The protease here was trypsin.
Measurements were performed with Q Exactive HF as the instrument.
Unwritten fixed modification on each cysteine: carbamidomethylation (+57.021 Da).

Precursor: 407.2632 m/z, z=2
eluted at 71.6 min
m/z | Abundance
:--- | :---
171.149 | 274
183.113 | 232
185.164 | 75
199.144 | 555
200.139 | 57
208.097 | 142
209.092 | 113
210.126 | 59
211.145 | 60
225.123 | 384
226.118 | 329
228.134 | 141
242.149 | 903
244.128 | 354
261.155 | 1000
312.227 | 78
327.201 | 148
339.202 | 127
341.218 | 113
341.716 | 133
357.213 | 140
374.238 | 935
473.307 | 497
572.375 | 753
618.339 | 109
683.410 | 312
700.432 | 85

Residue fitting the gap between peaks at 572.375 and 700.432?
The interval measures 128.057 and matches glutamine (Q), residue mass 128.059.

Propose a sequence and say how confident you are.
LQVVLNK (confident)

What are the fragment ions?
internal VV-CO 171.149
internal VV 199.144
internal QV-CO 200.139
b2-NH3 225.123
internal QV 228.134
b2 242.149
y2-NH3 244.128
y2 261.155
internal VVL 312.227
internal QVV 327.201
b3 341.218
y3-NH3 357.213
y3 374.238
y4 473.307
y5 572.375
y6-NH3 683.410
y6 700.432

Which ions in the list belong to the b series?
b2 and b3.

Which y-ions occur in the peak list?
y2, y3, y4, y5 and y6.

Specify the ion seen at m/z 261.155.
Peak at m/z 261.155, assigned y2: the last 2 residues (NK), charge 1+.

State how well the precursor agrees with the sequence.
Expected m/z 407.2633; deviation -0.2 ppm.